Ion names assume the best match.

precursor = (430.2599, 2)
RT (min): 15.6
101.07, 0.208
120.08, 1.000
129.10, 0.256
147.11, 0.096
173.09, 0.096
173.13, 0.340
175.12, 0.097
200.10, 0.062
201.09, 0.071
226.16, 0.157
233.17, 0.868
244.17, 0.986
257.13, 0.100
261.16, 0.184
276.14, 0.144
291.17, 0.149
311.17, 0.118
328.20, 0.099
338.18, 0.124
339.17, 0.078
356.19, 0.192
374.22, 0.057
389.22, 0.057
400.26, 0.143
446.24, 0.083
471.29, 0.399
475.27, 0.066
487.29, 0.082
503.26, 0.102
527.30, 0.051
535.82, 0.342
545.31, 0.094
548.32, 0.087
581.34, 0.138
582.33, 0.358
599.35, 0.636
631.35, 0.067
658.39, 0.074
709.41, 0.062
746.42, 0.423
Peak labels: [(147.11, "y_1"), (244.17, "y_2"), (400.26, "y_4"), (471.29, "y_5"), (599.35, "y_6"), (746.42, "y_7"), (261.16, "b_2"), (389.22, "b_3"), (129.10, "y_1-H2O"), (226.16, "y_2-H2O"), (582.33, "y_6-NH3"), (233.17, "a_2"), (200.10, "int(QA)"), (257.13, "int(QAG)"), (276.14, "int(FQ)"), (356.19, "int(QAGV)"), (101.07, "imm. Q"), (120.08, "imm. F")]
Rank 1: LFQAGVPK (0.99)
Modified residues: none; Elemental formula: C41H66N10O10; Calculated monoisotopic mass: 858.4963 Da; Error: +10.4 ppm; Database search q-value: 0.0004; Residues the ladder does not order: G5-V6

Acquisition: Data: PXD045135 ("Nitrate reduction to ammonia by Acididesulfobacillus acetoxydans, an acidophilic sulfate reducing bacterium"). Biological source: Acididesulfobacillus acetoxydans. Conditions of this sample: strain: DSM 29876; material: cells; medium: anoxic basal medium with glycerol and yeast extract; time: mid-exponential phase; treatment: sulfate as electron acceptor (20 mM sulfate). The enzyme used for digestion was trypsin. Precursors were fragmented using HCD; instrument: Orbitrap Exploris 480.